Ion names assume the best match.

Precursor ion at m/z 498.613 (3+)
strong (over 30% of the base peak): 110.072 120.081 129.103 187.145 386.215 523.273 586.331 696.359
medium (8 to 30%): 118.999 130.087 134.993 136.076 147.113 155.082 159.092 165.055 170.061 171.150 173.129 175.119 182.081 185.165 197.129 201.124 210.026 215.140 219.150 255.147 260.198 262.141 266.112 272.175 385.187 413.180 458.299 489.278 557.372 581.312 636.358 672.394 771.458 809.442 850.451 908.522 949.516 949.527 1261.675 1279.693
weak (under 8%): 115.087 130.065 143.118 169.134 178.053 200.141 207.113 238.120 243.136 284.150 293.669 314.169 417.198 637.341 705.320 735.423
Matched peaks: 110.07 = Imm-H, 129.10 = y1-18, 130.09 = y1-17, 147.11 = y1, 187.15 = a2, 197.13 = b2-18, 215.14 = b2, 260.20 = y2, 314.17 = internal-VDV, 458.30 = y4, 557.37 = y5, 672.39 = y6, 771.46 = y7, 908.52 = y8, 1261.68 = y11-18, 1279.69 = y11
Peptide: TIEIEHVDVPTLK
Chance of being right: 99%
Could also be: none
Modifications: none; Chemical formula: C67H112N16O22; Theoretical neutral mass: 1492.8137 Da; Protein: Phosphoribosylaminoimidazole carboxylase (ADE2, P21264); Taxon: Saccharomyces cerevisiae

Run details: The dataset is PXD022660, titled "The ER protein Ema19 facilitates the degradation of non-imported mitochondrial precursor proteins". The study covers Chlamydomonas reinhardtii and Saccharomyces cerevisiae. Recorded for this sample: material: cell lysate; medium: full medium with 2% glucose; extract: GFP-Trap co-immunoprecipitation, on-bead tryptic digest. Enzymatic digestion was performed using trypsin. MS instrument: Q Exactive HF. Multiply charged fragments may be listed at their singly charged m/z, since the data were charge-deconvoluted.